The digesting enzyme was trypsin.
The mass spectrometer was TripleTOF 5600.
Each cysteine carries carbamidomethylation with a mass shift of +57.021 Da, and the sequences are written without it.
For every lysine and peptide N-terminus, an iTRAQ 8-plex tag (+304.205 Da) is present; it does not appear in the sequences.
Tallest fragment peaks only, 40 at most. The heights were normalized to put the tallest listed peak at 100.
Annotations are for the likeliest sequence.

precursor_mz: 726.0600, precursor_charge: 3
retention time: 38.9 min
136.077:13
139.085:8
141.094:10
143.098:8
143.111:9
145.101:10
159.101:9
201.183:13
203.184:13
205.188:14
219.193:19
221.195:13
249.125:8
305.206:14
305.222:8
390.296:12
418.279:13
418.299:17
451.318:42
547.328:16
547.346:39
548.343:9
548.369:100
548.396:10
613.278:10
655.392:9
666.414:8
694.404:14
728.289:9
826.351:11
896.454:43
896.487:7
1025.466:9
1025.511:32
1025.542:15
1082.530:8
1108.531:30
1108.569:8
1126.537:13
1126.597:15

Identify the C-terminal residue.
Lysine (K)

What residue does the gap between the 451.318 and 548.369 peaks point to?
The observed gap, 97.051, agrees with the residue mass of proline (P), 97.053.

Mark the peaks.
- 451.318: y1+
- 548.369: y2+
- 418.299: b1+
- 547.346: b2+
- 694.404: b3+
- 896.454: b5+
- 1025.511: b6+
- 1126.537: b7+
- 1108.531: b7-H2O+
- 390.296: a1+
- 666.414: a3+
- 249.125: TF internal

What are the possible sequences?
LEFSDETFGANIPK
Estimated probability: 99%
Competing matches: none